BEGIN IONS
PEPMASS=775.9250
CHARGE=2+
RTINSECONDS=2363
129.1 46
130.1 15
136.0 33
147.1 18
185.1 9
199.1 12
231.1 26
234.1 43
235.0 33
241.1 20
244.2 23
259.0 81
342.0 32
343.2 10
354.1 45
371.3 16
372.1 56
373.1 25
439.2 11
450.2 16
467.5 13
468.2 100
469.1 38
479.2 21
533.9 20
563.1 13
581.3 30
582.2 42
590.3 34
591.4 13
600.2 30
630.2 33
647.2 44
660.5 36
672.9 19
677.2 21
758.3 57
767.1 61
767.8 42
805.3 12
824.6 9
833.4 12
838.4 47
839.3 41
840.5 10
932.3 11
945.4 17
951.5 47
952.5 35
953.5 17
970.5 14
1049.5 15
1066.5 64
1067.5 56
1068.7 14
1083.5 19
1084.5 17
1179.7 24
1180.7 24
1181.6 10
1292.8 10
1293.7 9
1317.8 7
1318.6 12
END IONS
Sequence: EELLDIKELPHSK (99%)
Modified residues: none
Elemental formula: C69H115N17O23
Mass error: +0.2 ppm
Matched intensity: 59%
Backbone bonds with an ion: 10 of 12
Neutral mass: 1549.835 Da
Stretches of unproven order: K7-E8
Peak labels:
mz,ion
129.1,y1-18
147.1,y1
231.1,a2
234.1,y2
241.1,b2-18
259.0,b2
354.1,b3-18
371.3,y3
372.1,b3
450.2,y4-18
468.2,y4
469.1,y4 iso1
533.9,y9^2+
581.3,y5
582.2,b5-18
590.3,y10^2+
600.2,b5
647.2,y11^2+
767.1,precursor-18^2+
838.4,y7
951.5,y8
952.5,y8 iso1
970.5,b8
1049.5,y9-17
1066.5,y9
1083.5,b9
1179.7,y10
1292.8,y11
1293.7,y11 iso1
1317.8,b11

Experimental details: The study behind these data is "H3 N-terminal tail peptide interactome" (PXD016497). This one is from Xenopus laevis. Recorded for this sample: material: egg extract; extract: biotinylated H3.3 N-terminal tail peptide pull-down, streptavidin beads. Proteins were subjected to digestion with trypsin. The fragmentation method was HCD, and the measurements were made on Orbitrap Fusion. Fragment tolerance: 0.5 m/z.